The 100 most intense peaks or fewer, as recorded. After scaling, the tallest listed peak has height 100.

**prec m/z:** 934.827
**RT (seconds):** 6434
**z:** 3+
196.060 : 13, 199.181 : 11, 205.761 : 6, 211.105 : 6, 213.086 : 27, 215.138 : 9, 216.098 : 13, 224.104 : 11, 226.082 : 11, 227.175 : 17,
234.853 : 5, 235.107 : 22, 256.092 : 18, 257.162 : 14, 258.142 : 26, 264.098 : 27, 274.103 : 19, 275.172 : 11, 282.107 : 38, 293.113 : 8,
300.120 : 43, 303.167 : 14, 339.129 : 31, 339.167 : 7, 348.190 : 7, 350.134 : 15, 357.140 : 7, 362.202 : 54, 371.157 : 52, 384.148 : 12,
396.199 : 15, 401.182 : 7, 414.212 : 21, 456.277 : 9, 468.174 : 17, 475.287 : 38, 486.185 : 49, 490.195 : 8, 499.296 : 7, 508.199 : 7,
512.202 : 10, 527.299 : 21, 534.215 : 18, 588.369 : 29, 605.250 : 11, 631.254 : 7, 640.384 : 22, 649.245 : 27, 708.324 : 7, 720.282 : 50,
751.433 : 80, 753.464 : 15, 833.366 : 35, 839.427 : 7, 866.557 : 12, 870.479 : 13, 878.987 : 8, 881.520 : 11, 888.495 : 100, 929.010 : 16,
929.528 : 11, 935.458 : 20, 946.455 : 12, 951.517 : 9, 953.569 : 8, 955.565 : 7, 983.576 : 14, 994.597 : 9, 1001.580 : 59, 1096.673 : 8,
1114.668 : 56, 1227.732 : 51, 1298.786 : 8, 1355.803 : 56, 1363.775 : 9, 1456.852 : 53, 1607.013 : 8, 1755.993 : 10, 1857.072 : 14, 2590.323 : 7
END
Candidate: DPSGEYALLTGNQTGALLLHYLLSQK 99%
Molecular formula: C126H200N32O40
Monoisotopic mass: 2801.4600 Da
Share of listed intensity explained: 77%
Backbone bonds with an ion: 21 of 25
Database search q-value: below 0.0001
Protein match: Phosphoglucomutase (pgcA, A0A0B6AJ53)
Organism: Priestia megaterium
Precursor neutral mass: 2801.459 Da
Labelled peaks: 199.181 internal-LL-CO, 213.086 b2+, 215.138 internal-LT, 216.098 internal-SQ, 227.175 internal-LL, 235.107 internal-YA, 256.092 internal-SGE-H2O, 257.162 y2-H2O+, 258.142 y2-NH3+, 274.103 internal-SGE, 275.172 y2+, 282.107 b3-H2O+, 293.113 internal-EY, 300.120 b3+, 339.129 b4-H2O+, 348.190 internal-YAL, 350.134 internal-GEY, 357.140 b4+, 362.202 y3+, 371.157 internal-PSGE, 414.212 internal-LHY, 468.174 b5-H2O+, 475.287 y4+, 486.185 b5+, 527.299 internal-LLHY, 534.215 internal-PSGEY, 588.369 y5+, 649.245 b6+, 720.282 b7+, 751.433 y6+, 833.366 b8+, 870.479 y7-H2O+, 888.495 y7+, 929.010 y17++, 946.455 b9+, 983.576 y8-H2O+, 1001.580 y8+, 1114.668 y9+, 1227.732 y10+, 1298.786 y11+, 1355.803 y12+, 1456.852 y13+, 1755.993 y16+

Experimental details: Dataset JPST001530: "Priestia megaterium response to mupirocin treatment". The biological material was derived from Priestia megaterium NBRC 15308 = ATCC 14581. Recorded for this sample: strain: NBRC 15308 (ATCC 14581). The peptides come from proteins digested with trypsin. What were the spectra measured on? Q Exactive.